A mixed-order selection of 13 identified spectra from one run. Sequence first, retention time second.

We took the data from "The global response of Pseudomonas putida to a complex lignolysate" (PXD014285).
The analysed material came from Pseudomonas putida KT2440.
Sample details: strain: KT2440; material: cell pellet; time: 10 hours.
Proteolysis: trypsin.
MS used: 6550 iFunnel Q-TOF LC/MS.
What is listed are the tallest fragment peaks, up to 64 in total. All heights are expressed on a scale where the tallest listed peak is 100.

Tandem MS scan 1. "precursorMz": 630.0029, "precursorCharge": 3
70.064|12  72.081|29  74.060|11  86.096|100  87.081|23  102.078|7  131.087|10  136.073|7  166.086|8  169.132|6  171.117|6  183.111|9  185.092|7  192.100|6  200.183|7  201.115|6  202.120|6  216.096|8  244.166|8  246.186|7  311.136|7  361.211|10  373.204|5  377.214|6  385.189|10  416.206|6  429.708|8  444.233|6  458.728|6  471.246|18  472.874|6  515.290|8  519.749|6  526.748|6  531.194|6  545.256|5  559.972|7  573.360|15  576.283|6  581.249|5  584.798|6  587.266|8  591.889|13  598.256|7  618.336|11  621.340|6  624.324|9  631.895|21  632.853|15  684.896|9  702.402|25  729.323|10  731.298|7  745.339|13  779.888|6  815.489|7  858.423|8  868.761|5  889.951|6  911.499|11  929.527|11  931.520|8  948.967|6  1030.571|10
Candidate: QTDELTGLTNIEVLDVK
Confidence in the match: fairly confident, 90%
Labelled peaks: 72.08: immonium V, 74.06: y1++, 86.10: immonium L/I, 202.12: a2, 361.21: y3, 515.29: y14+++, 573.36: y5, 587.27: b5, 624.32: prec-NH3+++, 702.40: y6, 745.34: b7, 815.49: y7, 858.42: b8, 929.53: y8, 1030.57: y9
Eluted at 42.9 min

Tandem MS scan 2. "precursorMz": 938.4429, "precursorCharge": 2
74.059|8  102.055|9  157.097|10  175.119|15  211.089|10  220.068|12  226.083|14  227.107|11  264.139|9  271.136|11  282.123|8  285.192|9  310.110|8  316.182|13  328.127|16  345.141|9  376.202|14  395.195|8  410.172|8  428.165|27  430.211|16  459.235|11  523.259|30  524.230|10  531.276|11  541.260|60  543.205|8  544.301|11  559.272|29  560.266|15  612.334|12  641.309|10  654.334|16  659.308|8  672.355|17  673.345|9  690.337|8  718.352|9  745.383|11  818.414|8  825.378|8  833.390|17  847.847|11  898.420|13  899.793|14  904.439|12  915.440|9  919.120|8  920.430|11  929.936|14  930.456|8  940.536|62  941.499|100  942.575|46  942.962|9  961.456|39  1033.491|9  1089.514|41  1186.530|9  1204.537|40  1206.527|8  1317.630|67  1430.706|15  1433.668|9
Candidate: ENTTIIDGAGADTEIEAR
Confidence in the match: confident, 99%
Labelled peaks: 74.06: immonium T, 102.06: a1, 175.12: y1, 226.08: b2-H2O, 345.14: b3, 531.28: a5, 541.26: b5-H2O, 559.27: b5, 659.31: y13++, 672.36: b6, 833.39: y7, 898.42: b9-NH3, 904.44: y8, 915.44: b9, 929.94: prec-NH3++, 961.46: y9, 1089.51: y11, 1186.53: y12-H2O, 1204.54: y12, 1317.63: y13, 1430.71: y14
Eluted at 13.2 min

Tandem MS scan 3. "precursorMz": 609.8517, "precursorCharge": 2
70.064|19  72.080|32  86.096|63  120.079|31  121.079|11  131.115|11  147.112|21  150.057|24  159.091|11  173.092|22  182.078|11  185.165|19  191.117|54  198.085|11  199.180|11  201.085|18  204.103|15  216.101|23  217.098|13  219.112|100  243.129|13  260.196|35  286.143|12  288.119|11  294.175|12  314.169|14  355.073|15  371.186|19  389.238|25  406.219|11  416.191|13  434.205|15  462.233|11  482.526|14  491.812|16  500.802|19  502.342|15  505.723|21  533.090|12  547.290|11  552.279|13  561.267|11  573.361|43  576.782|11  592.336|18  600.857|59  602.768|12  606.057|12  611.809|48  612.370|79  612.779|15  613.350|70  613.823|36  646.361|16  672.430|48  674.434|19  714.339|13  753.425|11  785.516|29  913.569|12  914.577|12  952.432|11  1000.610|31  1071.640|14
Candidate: FASQIVALELK
Confidence in the match: confident, 99%
Labelled peaks: 72.08: immonium V, 86.10: immonium L/I, 120.08: immonium F, 147.11: y1, 191.12: a2, 219.11: b2, 260.20: y2, 314.17: int(ALE), 389.24: y3, 416.19: b4-H2O, 434.21: b4, 500.80: y9++, 547.29: b5, 573.36: y5, 600.86: prec-H2O++, 646.36: b6, 672.43: y6, 785.52: y7, 913.57: y8, 914.58: y8 iso1, 1000.61: y9, 1071.64: y10
Eluted at 29.7 min

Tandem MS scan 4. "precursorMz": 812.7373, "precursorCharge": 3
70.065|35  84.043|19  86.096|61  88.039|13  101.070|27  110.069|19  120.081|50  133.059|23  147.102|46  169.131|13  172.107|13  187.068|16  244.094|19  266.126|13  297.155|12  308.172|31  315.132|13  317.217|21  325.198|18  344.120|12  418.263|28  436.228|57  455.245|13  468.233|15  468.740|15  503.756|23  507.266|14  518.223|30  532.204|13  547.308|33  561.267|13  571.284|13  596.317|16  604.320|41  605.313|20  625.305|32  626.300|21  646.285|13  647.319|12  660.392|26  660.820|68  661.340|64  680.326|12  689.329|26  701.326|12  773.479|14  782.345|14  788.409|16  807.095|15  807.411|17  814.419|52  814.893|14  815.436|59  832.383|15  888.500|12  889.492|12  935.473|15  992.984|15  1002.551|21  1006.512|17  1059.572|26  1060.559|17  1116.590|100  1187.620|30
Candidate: GIHQPAPSFADQAGGNDLLETGIK
Confidence in the match: confident, 99%
Labelled peaks: 70.07: immonium P, 84.04: immonium E-H2O, 86.10: immonium L/I, 88.04: immonium D, 101.07: immonium Q, 110.07: immonium H, 120.08: immonium F, 244.09: int(DQ), 266.13: int(HQ), 297.16: int(QPA), 308.17: b3, 315.13: int(ADQ), 317.22: y3, 344.12: int(GGND), 418.26: y4, 436.23: b4, 468.23: b9++, 503.76: b10++, 518.22: int(PSFAD), 547.31: y5, 561.27: b11++, 571.28: int(PAPSFA), 604.32: b6, 625.31: b12++, 646.29: int(PSFADQ), 660.39: y6, 660.82: b13++, 680.33: b14-H2O++, 689.33: b14++, 773.48: y7, 788.41: b8, 832.38: b17++, 888.50: y8, 935.47: b9, 1002.55: y9, 1006.51: b10, 1059.57: y10, 1116.59: y11, 1187.62: y12
Eluted at 28.5 min

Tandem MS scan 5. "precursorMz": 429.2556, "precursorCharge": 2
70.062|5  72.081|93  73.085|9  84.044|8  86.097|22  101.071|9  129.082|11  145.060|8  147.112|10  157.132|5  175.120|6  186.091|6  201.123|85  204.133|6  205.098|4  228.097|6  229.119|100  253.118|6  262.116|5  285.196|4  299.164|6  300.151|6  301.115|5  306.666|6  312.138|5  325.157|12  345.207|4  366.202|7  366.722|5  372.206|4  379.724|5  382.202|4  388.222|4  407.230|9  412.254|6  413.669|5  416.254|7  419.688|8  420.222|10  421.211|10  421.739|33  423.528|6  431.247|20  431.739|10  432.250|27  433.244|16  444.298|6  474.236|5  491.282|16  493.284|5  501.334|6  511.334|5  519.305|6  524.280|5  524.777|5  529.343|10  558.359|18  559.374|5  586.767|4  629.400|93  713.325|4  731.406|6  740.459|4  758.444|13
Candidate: VEAGAIVAK
Confidence in the match: fairly confident, 95%
Labelled peaks: 72.08: immonium V, 73.09: immonium V iso1, 84.04: immonium E-H2O, 86.10: immonium L/I, 147.11: y1, 201.12: a2, 229.12: b2, 300.15: b3, 379.72: y8++, 501.33: y5, 558.36: y6, 629.40: y7, 758.44: y8
Eluted at 5.3 min

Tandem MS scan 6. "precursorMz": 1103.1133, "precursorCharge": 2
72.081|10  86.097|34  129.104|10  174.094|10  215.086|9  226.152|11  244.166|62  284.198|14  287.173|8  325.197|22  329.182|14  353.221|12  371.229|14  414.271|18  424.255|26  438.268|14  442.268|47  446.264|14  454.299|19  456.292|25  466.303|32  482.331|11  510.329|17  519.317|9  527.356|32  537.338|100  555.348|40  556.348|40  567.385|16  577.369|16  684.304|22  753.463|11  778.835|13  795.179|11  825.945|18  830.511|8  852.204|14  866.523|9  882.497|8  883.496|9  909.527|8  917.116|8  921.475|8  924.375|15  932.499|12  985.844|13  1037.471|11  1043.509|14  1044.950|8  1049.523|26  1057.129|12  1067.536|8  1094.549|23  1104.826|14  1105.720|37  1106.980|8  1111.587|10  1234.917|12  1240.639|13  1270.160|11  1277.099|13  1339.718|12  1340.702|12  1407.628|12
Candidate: ATVGLLPTIVEDSLNDLPIPK
Confidence in the match: confident, 99%
Labelled peaks: 72.08: immonium V, 86.10: immonium L/I, 226.15: y2-H2O, 244.17: y2, 284.20: int(GLL), 329.18: b4, 371.23: int(TVGL), 414.27: a5, 424.26: b5-H2O, 442.27: b5, 454.30: y4, 527.36: a6, 537.34: b6-H2O, 555.35: b6, 567.39: y5, 753.46: b8, 825.95: y15++, 866.52: b9, 882.50: y16++, 909.53: y8, 1111.59: y10, 1240.64: y11, 1339.72: y12
Eluted at 84.3 min

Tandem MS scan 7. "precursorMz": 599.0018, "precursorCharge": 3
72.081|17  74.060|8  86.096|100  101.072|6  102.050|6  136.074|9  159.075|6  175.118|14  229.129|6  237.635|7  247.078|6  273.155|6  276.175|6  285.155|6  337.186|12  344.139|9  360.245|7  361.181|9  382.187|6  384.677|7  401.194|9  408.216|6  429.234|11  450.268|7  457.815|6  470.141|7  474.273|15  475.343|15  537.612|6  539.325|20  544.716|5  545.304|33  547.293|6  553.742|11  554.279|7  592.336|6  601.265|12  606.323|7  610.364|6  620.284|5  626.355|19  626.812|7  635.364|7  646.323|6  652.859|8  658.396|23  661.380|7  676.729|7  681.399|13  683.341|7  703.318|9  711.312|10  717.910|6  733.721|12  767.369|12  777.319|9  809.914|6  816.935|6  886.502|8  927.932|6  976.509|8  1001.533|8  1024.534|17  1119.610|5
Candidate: APASVLAALDDLLAIADR
Confidence in the match: confident, 99%
Labelled peaks: 72.08: immonium V, 86.10: immonium L/I, 159.08: int(AS), 175.12: y1, 237.64: y4++, 273.16: y5++, 361.18: y3, 474.27: y4, 539.33: b6, 545.30: y5, 592.34: b7-H2O, 610.36: b7, 658.40: y6, 681.40: b8, 886.50: y8, 1001.53: y9, 1024.53: b11, 1119.61: b12-H2O
Eluted at 90.5 min

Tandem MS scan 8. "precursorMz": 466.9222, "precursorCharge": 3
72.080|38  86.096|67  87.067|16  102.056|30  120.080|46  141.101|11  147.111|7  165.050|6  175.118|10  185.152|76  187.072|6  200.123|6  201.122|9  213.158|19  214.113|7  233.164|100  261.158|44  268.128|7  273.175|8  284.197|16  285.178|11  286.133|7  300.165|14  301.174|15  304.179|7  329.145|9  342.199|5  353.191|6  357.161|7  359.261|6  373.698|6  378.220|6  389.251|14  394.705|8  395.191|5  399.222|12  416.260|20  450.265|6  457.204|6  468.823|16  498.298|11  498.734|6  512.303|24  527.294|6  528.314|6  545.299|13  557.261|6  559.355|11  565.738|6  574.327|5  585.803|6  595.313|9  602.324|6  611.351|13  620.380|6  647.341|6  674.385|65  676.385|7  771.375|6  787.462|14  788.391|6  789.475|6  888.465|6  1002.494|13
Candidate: VIAIDVNEEQLR
Confidence in the match: confident, 99%
Labelled peaks: 72.08: immonium V, 86.10: immonium L/I, 102.06: immonium E, 175.12: y1, 200.12: y3-NH3++, 213.16: b2, 284.20: b3, 329.15: int(DVN), 394.71: y6++, 399.22: int(AIDV), 416.26: y3, 512.30: b5, 527.29: y4-H2O, 545.30: y4, 771.38: y6-NH3, 788.39: y6, 1002.49: y8
Eluted at 18.2 min

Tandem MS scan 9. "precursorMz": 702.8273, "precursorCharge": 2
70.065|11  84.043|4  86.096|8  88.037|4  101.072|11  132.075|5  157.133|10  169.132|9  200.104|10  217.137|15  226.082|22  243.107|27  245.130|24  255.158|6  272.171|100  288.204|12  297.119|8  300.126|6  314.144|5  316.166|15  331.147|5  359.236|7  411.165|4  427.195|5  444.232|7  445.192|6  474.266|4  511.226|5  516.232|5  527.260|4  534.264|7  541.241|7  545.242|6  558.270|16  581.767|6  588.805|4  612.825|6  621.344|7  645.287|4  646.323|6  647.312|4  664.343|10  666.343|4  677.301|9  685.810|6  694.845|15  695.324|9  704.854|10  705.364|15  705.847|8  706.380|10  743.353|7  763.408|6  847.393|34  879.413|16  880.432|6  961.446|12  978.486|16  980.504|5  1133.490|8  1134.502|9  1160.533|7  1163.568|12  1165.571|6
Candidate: LMAQNPSEFDPR
Confidence in the match: confident, 99%
Labelled peaks: 70.07: immonium P, 84.04: immonium E-H2O, 86.10: immonium L/I, 101.07: immonium Q, 200.10: int(AQ), 217.14: a2, 245.13: b2, 272.17: y2, 314.14: int(AQN), 316.17: b3, 427.20: b4-NH3, 444.23: b4, 534.26: y4, 541.24: b5-NH3, 545.24: y9++, 558.27: b5, 645.29: y5-H2O, 847.39: y7, 961.45: y8, 1133.49: b10, 1134.50: b10 iso1, 1160.53: y10
Probably co-isolated: NQGQVEEFDAIR (2+), giving 243.11: b2, 288.20: y2, 474.27: y4, 879.41: y7, 978.49: y8, 1163.57: y10
Eluted at 9.2 min

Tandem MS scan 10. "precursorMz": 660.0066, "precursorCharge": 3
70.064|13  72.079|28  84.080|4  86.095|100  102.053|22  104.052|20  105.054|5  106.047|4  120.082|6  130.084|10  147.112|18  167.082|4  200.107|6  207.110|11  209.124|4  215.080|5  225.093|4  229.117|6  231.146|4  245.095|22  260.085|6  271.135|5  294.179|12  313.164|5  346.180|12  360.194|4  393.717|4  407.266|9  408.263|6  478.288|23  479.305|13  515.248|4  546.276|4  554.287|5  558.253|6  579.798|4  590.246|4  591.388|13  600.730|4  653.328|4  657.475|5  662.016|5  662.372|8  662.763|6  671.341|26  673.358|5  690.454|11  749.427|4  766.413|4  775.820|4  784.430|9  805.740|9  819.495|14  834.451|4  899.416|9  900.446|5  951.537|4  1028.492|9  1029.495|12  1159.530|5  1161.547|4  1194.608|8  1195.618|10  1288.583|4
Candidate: PFTPDLIDEMEVLALFK
Confidence in the match: confident, 99%
Labelled peaks: 70.06: immonium P, 72.08: immonium V, 84.08: immonium K-NH3, 86.10: immonium L/I, 104.05: immonium M, 120.08: immonium F, 130.08: y1-NH3, 147.11: y1, 229.12: int(DL), 231.15: y4-NH3++, 294.18: y2, 346.18: b3, 407.27: y3, 558.25: b5, 591.39: y5, 653.33: b6-H2O, 671.34: b6, 690.45: y6, 766.41: b7-H2O, 784.43: b7, 819.50: y7, 1028.49: b9, 1029.50: b9 iso1, 1159.53: b10, 1194.61: y10, 1195.62: y10 iso1, 1288.58: b11
Eluted at 83.9 min

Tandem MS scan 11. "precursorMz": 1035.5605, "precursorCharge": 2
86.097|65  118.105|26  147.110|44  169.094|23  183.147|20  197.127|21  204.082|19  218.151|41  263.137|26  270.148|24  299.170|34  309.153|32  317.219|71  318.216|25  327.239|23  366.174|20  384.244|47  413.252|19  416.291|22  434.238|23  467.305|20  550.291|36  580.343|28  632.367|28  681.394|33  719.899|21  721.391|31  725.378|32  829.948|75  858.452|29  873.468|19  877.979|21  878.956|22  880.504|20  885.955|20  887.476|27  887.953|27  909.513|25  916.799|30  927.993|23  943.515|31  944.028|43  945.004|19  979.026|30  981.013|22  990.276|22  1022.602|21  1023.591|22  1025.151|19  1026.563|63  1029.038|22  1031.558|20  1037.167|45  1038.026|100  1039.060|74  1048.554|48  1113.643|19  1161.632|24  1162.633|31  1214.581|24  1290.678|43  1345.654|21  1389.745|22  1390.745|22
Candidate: LALGGPATVEISDTISEVVAK
Confidence in the match: confident, 99%
Labelled peaks: 86.10: immonium L/I, 147.11: y1, 218.15: y2, 299.17: int(ALGG), 317.22: y3, 416.29: y4, 580.34: b7, 632.37: y6, 681.39: b8, 829.95: y16++, 858.45: y17++, 877.98: y18-H2O++, 909.51: b10, 943.52: y19++, 979.03: y20++, 1022.60: b11, 1026.56: prec-H2O++, 1048.55: y10, 1161.63: y11, 1162.63: y11 iso1, 1290.68: y12, 1389.75: y13, 1390.75: y13 iso1
Eluted at 58.8 min

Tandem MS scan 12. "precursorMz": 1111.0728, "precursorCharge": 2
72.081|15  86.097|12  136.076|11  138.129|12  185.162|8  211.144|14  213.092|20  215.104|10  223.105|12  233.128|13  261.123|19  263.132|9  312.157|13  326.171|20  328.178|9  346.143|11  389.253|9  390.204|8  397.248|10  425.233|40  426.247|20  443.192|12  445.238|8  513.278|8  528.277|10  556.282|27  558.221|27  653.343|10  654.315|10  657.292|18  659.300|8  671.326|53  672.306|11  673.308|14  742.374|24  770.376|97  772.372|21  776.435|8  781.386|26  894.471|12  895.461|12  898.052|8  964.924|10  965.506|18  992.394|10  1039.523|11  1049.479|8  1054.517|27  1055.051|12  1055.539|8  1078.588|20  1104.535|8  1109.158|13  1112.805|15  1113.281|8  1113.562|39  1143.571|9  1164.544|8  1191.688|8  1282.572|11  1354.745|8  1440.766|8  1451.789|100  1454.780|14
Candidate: LPDVMDVPYLLAIQLDSYR
Confidence in the match: confident, 99%
Labelled peaks: 72.08: immonium V, 86.10: immonium L/I, 136.08: immonium Y, 211.14: b2, 215.10: int(DV), 233.13: int(PY-CO), 261.12: int(PY), 312.16: int(PDV), 326.17: b3, 346.14: int(DVM), 397.25: a4, 425.23: b4, 556.28: b5, 558.22: int(PDVMD), 657.29: int(PDVMDV), 770.38: b7, 781.39: y6, 894.47: y7, 965.51: y8, 1078.59: y9, 1143.57: b10, 1191.69: y10, 1354.75: y11, 1440.77: b13, 1451.79: y12
Eluted at 83.1 min

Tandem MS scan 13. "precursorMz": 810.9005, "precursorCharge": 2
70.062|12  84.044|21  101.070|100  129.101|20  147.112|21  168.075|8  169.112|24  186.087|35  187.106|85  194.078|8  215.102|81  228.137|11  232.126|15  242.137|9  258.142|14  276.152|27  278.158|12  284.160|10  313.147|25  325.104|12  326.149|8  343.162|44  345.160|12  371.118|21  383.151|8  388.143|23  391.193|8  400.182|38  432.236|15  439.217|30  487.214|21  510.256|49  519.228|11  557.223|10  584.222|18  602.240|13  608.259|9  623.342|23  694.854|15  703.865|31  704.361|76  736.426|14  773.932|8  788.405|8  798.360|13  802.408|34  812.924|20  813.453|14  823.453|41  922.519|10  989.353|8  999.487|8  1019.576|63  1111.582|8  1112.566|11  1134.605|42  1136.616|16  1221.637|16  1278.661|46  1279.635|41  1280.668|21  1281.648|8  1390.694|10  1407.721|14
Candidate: DVQGSDPVSLIAYEK
Confidence in the match: confident, 99%
Labelled peaks: 84.04: immonium E-H2O, 101.07: immonium Q, 129.10: y1-H2O, 147.11: y1, 186.09: int(QG), 187.11: a2, 215.10: b2, 258.14: y2-H2O, 276.15: y2, 284.16: int(PVS), 343.16: b3, 383.15: b4-NH3, 388.14: int(QGSD), 400.18: b4, 439.22: y3, 487.21: b5, 510.26: y4, 584.22: b6-H2O, 602.24: b6, 623.34: y5, 694.85: y13-H2O++, 703.87: y13++, 736.43: y6, 798.36: b8, 802.41: prec-NH3++, 823.45: y7, 922.52: y8, 1019.58: y9, 1111.58: b11, 1134.61: y10, 1221.64: y11, 1278.66: y12
Eluted at 23.0 min